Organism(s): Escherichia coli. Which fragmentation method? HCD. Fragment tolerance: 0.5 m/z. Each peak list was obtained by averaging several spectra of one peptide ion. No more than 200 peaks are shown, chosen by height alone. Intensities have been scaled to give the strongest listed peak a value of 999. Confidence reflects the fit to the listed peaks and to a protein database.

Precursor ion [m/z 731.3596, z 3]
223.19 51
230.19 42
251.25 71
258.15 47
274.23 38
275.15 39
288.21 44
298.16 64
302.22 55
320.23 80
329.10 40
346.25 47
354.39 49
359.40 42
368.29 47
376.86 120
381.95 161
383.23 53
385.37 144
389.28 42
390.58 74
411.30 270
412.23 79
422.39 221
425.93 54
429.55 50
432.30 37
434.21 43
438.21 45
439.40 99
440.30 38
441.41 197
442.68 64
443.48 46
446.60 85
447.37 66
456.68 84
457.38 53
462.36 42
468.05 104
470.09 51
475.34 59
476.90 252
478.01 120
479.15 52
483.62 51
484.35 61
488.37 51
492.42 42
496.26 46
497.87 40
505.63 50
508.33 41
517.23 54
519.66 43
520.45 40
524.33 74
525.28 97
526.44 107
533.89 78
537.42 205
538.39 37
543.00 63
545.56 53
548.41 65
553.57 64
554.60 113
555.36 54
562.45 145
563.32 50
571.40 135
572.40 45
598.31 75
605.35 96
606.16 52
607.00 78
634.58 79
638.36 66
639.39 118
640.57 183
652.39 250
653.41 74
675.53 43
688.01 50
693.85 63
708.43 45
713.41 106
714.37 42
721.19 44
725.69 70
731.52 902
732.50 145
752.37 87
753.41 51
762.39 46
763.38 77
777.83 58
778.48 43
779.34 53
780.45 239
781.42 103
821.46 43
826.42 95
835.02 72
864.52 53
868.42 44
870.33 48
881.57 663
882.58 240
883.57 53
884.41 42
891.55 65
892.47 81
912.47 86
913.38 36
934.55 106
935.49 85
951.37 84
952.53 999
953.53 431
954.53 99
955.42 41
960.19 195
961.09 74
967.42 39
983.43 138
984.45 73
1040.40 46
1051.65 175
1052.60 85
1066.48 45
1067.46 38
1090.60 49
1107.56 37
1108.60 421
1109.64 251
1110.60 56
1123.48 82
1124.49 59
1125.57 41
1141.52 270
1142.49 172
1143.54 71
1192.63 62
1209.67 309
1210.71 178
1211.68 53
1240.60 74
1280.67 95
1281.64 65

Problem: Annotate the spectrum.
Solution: [(422.39, "y3"), (537.42, "y4"), (652.39, "y5"), (780.45, "y6"), (881.57, "y7"), (441.41, "y7^2+"), (952.53, "y8"), (476.90, "y8^2+"), (1051.65, "y9"), (526.44, "y9^2+"), (1108.60, "y10"), (1209.67, "y11"), (605.35, "y11^2+"), (1280.67, "y12"), (960.19, "y17^2+"), (274.23, "b2"), (411.30, "b3"), (524.33, "b4"), (638.36, "b5"), (752.37, "b6"), (376.86, "b6^2+"), (912.47, "b7"), (456.68, "b7^2+"), (983.43, "b8"), (1141.52, "b10"), (571.40, "b10^2+"), (1240.60, "b11"), (934.55, "y8-H2O"), (1123.48, "b10-H2O"), (562.45, "b10-H2O^2+"), (383.23, "a3"), (412.23, "b3 13C"), (538.39, "y4 13C"), (653.41, "y5 13C"), (753.41, "b6 13C"), (781.42, "y6 13C"), (882.58, "y7 13C"), (913.38, "b7 13C"), (953.53, "y8 13C"), (984.45, "b8 13C"), (1052.60, "y9 13C"), (1109.64, "y10 13C"), (1142.49, "b10 13C"), (1210.71, "y11 13C"), (1281.64, "y12 13C")]

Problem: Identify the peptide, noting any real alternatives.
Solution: IC[Carbamidomethyl]HLNNC[Carbamidomethyl]ATGVATQDDKL[Label:13C(6)]R (firm, 99%)

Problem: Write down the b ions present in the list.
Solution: b2, b3, b4, b5, b6, b7, b8, b10 and b11.

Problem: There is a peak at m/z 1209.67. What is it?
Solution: Ion: y11. m/z: 1209.67. Corresponds to the last 11 residues (TGVATQDDKLR), charge 1+.

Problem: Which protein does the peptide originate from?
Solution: Glutamate synthase [NADPH] large chain (gltB, P09831), residues 1107 to 1125.